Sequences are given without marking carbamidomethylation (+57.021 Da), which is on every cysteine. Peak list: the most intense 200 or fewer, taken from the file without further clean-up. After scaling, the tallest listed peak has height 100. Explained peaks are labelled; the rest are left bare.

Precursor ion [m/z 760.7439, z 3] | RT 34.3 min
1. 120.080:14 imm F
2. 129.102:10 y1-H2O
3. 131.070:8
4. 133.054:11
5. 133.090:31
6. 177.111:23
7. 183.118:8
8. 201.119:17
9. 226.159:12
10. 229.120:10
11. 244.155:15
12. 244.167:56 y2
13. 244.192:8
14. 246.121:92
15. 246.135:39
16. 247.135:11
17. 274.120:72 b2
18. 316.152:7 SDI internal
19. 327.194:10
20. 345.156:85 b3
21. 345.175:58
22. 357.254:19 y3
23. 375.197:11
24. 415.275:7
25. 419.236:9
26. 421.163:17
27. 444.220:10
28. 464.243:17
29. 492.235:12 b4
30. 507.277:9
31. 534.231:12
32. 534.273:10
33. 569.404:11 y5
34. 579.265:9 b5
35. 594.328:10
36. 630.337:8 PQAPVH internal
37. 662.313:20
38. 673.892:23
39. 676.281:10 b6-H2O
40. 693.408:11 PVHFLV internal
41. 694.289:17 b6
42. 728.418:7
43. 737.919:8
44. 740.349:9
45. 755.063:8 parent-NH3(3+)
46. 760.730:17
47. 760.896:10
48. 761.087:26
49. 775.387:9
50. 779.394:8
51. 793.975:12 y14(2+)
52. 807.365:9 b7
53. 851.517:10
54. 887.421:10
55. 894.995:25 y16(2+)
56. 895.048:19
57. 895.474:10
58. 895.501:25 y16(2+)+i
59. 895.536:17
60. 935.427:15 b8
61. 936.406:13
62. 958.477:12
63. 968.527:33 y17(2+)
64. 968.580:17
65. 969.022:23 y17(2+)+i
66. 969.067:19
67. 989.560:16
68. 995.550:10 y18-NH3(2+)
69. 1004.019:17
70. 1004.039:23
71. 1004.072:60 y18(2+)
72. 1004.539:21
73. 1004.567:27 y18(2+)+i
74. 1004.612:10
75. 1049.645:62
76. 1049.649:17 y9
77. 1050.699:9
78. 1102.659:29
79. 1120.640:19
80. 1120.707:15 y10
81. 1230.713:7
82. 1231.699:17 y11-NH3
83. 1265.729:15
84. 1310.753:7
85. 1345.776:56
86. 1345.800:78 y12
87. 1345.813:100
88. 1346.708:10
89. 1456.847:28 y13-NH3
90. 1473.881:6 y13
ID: CLAFSDIQPQAPVHFLVIPK
Chance of being right: 0.99
Elemental formula: C107H166N26O27S; Theoretical neutral mass: 2279.2136 Da; Explained intensity: 40%; Cleavages seen: 12 of 19; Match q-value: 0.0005; Source protein: Histidine triad domain protein (X801_00024, A0A1S8XBI4); Protein positions: 39-58; Observed mass: 2279.210 Da; Stretches of unproven order: C1-L2, P9-Q10, P12-F15, L16-V17, P19-K20

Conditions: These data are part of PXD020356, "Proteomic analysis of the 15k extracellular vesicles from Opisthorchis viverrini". In terms of species, the sample is from Opisthorchis viverrini. 15k EVs trypsin-shaved for surface peptides; sonicated to release cargo; pellet solubilised in Triton X-100/SDS for membrane proteins; SDS-PAGE in-gel digestion; Zip-Tip desalting; nanoLC C18 3-40% acetonitrile gradient; TripleTOF 6600 positive-mode IDA. Sample details: material: extracellular vesicles pelleting at 15,000 g (microvesicles); extract: EV cargo (luminal) proteins. The digestion used trypsin. Mass spectrometer used: TripleTOF 6600.